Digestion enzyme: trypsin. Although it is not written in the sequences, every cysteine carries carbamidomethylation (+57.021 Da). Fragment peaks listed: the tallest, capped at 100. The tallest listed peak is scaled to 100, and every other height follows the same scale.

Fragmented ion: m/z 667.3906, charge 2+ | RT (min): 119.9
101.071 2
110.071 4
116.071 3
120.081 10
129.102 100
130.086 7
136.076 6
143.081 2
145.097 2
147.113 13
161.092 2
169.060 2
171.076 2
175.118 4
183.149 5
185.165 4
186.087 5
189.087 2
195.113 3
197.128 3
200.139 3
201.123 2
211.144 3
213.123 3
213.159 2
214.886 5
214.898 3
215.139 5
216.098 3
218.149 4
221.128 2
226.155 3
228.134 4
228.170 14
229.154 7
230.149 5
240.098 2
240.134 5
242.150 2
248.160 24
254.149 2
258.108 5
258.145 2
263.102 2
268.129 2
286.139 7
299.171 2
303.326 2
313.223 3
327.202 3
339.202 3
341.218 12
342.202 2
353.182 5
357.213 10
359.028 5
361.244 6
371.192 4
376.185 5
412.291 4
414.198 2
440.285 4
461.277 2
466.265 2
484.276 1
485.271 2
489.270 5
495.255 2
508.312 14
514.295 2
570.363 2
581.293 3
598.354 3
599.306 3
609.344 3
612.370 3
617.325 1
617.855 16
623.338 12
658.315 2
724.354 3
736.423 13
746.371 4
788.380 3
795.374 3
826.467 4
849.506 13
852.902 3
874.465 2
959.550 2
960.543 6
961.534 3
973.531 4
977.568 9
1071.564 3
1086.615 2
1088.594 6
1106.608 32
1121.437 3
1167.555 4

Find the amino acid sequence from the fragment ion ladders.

Precursor m/z 667.3906, charge 2+, neutral mass 1332.767 Da.

y-ion series, C-terminus onward, starting at 19.018 (water plus a proton):
y1 147.113: +128.095 = K
y2 248.160: +101.047 = T
y3 361.244: +113.084 = L/I
y4 508.312: +147.068 = F
y5 623.338: +115.026 = D
y6 736.423: +113.085 = L/I
y7 849.506: +113.083 = L/I
y8 977.568: +128.062 = Q
y9 1106.608: +129.040 = E
Taking the last y ion from MH+ leaves 227.17 = possibly K + V

Reading from the N-terminal end, the b series starts at a proton (1.007):
b2 228.170: +227.163 = possibly K + V
b3 357.213: +129.043 = E
b4 485.271: +128.058 = Q
b5 598.354: +113.083 = L/I
b7 826.467: +228.113 = possibly D + L/I, or E + V, or M + P
b8 973.531: +147.064 = F
b9 1086.615: +113.084 = L/I
Beyond the last b ion, up to the whole peptide (MH+, less water): 229.15 = possibly K + T

Result: {227.163}EQLLDFLTK, incomplete where a mass is shown. Any L could be I.

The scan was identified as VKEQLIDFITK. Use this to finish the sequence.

VK weighs 227.163, for the gap of 227.163.
Calculated mass 1332.765 Da; observed 1332.767 Da.

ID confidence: confident
Fragment assignments:
mz,ion
129.10,y1-H2O
1106.61,y9
248.16,y2
617.86,y10²⁺
508.31,y4
228.17,b2
147.11,y1
736.42,y6
849.51,y7
623.34,y5
357.21,b3
120.08,imm F
977.57,y8
130.09,y1-NH3
960.54,y8-NH3
361.24,y3
1088.59,y9-H2O
240.13,internal-KE-H2O
215.14,internal-IT
353.18,internal-EQL-H2O
230.15,y2-H2O
489.27,internal-LIDF
376.19,internal-IDF
258.11,internal-EQ
973.53,b8
371.19,internal-EQL
826.47,b7
211.14,b2-NH3
197.13,internal-IT-H2O
339.20,b3-H2O
609.34,y10-NH3²⁺
598.35,b5
258.15,internal-KE
240.10,internal-EQ-H2O
342.20,internal-LID
1086.62,b9
242.15,internal-QL
959.55,y8-H2O
263.10,internal-DF
570.36,a5
485.27,b4
101.07,imm Q
484.28,internal-EQLI